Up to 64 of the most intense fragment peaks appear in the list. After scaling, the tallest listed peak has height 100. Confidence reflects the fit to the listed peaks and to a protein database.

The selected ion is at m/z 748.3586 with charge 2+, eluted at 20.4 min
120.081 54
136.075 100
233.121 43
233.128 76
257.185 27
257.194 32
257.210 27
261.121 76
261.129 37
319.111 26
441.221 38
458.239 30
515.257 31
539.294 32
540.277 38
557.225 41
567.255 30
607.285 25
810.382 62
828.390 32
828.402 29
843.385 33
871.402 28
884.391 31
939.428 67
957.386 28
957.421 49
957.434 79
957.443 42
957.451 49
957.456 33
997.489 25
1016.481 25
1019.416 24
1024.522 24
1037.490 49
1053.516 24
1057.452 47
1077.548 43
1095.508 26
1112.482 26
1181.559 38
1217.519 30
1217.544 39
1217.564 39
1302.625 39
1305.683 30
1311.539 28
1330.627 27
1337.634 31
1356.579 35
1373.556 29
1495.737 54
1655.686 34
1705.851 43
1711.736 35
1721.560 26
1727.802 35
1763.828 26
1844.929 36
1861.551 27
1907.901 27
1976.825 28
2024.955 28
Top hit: NSKGAGPESEPYIF [confident]
Modified residues: none; Molecular formula: C67H98N16O23; Monoisotopic mass: 1494.6991 Da; Mass error: +2.4 ppm; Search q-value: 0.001; Source protein: Neural cell adhesion molecule L1-like protein (CHL1, O00533); Location: 896-909; Species: Homo sapiens; Stretches of unproven order: N1-A5, E8-S9, P11-Y12
Annotated peaks: 136.075 (imm(Y)), 939.428 (b10-H2O), 810.382 (b9-H2O), 120.081 (imm(F)), 957.421 (b10), 1302.625 (a13), 1217.544 (b12), 539.294 (y4), 828.390 (b9), 515.257 (b6), 884.391 (y7), 458.239 (b5), 1330.627 (b13)

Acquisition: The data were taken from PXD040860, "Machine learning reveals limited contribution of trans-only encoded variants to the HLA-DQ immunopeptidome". Species sampled: Homo sapiens. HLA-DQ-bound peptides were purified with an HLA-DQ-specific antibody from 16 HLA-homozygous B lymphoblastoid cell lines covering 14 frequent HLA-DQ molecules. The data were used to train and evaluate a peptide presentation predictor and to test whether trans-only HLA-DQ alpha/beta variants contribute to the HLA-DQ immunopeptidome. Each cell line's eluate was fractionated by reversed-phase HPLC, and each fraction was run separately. Recorded for this sample: run type: fraction series; strain: IHW09031; material: HLA-homozygous B lymphoblastoid cells; medium: RPMI with 15% fetal bovine serum and sodium pyruvate; extract: HLA-DQ-bound peptides (SPVL3 antibody affinity eluate); fraction: RP-HPLC fraction 22. Enzyme field: none; sample not digested. Instrument used: TripleTOF 5600.